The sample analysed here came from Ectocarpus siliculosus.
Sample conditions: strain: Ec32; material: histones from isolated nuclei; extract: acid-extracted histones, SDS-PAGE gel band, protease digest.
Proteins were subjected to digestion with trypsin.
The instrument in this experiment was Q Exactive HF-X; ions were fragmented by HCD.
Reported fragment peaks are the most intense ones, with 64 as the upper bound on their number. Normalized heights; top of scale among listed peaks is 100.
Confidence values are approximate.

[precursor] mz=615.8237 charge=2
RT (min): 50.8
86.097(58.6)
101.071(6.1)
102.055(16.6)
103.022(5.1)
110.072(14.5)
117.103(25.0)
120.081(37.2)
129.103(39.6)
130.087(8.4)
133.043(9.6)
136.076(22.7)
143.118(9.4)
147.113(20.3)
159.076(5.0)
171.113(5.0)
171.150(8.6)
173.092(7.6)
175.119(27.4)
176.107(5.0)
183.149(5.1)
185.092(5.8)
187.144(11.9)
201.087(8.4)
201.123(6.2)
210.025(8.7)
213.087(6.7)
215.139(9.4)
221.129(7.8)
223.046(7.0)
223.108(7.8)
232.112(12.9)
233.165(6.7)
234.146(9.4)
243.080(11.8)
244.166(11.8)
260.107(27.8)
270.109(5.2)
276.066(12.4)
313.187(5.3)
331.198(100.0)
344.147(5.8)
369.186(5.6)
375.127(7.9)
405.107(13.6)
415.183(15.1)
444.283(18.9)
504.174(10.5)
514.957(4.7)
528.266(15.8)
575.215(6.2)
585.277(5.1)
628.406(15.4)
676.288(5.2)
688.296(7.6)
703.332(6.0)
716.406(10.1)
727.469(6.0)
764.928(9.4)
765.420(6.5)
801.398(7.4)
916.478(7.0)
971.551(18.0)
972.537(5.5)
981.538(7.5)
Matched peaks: 86.10 -> L/I immonium, 102.06 -> E immonium, 129.10 -> y1-H2O, 130.09 -> y1-NH3, 133.04 -> C(cam) immonium, 147.11 -> y1, 232.11 -> a2, 234.15 -> y2, 260.11 -> b2, 313.19 -> y3-H2O, 331.20 -> y3, 344.15 -> int(DEV), 375.13 -> b3, 405.11 -> int(C[+57.0215]DE), 415.18 -> int(DEVA), 444.28 -> y4, 504.17 -> b4, 628.41 -> y6, 727.47 -> y7, 971.55 -> y9
Leading candidate: VC[+57.0215]DEVAIIPSK (99%)
Calculated monoisotopic mass: 1229.6326 Da | Error: +0.2 ppm | Intensity explained: 50% | Backbone bonds with an ion: 8 of 10 | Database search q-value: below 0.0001 | Taxon: Ectocarpus siliculosus | Measured neutral mass: 1229.633 Da